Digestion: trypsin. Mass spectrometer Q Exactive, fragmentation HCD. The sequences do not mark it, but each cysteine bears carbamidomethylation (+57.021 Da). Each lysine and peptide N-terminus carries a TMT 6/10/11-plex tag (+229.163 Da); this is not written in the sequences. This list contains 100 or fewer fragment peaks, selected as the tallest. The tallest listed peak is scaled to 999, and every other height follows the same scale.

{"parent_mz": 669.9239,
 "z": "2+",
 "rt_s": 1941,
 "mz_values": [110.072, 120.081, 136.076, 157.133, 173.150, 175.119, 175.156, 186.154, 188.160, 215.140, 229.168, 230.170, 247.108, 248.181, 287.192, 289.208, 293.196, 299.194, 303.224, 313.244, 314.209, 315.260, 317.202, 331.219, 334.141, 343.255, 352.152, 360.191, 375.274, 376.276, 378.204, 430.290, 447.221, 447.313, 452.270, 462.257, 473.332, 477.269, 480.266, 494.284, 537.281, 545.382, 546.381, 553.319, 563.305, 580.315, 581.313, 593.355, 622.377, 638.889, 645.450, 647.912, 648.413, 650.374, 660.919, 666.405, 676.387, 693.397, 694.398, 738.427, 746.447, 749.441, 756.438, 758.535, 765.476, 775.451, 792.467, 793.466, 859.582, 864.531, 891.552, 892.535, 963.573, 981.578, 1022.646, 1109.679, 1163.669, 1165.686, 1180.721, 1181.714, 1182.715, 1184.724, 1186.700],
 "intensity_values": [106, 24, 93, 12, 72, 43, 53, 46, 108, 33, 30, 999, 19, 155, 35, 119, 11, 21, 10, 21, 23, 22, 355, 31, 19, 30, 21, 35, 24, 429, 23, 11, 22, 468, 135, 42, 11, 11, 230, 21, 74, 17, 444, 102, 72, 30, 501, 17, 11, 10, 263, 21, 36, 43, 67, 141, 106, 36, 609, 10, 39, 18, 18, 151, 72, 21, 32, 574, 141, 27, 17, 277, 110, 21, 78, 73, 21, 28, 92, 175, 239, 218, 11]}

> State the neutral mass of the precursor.
The m/z less the proton mass (1.00728), all multiplied by 2, is 1337.833 Da.

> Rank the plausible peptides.
SYTLVVAK - 0.99

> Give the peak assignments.
136.076 is imm. Y | 215.140 is internal-TL | 230.170 is intact tag | 289.208 is a1 | 314.209 is internal-TLV | 317.202 is b1 | 360.191 is internal-YTL-H2O | 376.276 is y1 | 378.204 is internal-YTL | 430.290 is y6^2+ | 447.313 is y2 | 452.270 is a2 | 462.257 is b2-H2O | 477.269 is internal-YTLV | 480.266 is b2 | 546.381 is y3 | 553.319 is a3 | 563.305 is b3-H2O | 581.313 is b3 | 645.450 is y4 | 660.919 is parent-H2O^2+ | 666.405 is a4 | 676.387 is b4-H2O | 694.398 is b4 | 758.535 is y5 | 765.476 is a5 | 775.451 is b5-H2O | 793.466 is b5 | 859.582 is y6 | 892.535 is b6 | 963.573 is b7 | 1022.646 is y7

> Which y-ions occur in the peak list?
y1, y2, y3, y4, y5, y6 and y7.

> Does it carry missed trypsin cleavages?
None.

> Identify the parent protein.
Band 4.1-like protein 2 (EPB41L2, O43491), residues 87 to 94.